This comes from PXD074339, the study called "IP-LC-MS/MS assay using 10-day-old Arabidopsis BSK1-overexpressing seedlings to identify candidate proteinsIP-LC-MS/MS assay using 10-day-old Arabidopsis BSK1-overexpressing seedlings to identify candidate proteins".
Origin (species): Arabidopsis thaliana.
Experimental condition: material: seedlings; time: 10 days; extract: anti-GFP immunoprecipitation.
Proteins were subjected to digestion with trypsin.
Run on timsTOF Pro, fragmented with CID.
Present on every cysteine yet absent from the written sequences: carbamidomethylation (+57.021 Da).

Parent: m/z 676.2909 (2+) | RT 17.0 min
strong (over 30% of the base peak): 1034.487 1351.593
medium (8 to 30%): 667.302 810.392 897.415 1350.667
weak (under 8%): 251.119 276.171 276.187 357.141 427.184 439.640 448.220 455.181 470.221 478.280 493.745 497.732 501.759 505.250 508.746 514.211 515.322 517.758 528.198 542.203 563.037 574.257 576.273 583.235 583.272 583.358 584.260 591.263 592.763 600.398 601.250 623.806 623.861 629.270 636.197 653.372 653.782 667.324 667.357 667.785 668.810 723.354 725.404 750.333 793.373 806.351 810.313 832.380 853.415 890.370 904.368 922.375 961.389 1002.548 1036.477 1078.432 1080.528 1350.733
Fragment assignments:
ion	m/z
y10	1034.487
y9	897.415
precursor-H2O^2	667.302
y8	810.392
y7	723.354
y2	276.171
y11^2	583.272
y6	576.273
y5	505.250
b4	455.181
y11-H2O^2	574.257
precursor-NH3^2	667.785
b10	961.389
b5	542.203
b9	904.368
a5	514.211
y4	448.220
Sequence: DAMHSSFAGGDTR
Posterior probability: 0.90
Formula: C54H82N18O21S
Precursor error: +3.7 ppm
Intensity explained: 38%
Bond coverage: 10 of 12
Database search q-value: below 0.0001
Residues whose order the peaks leave open: D1-A2, T12-R13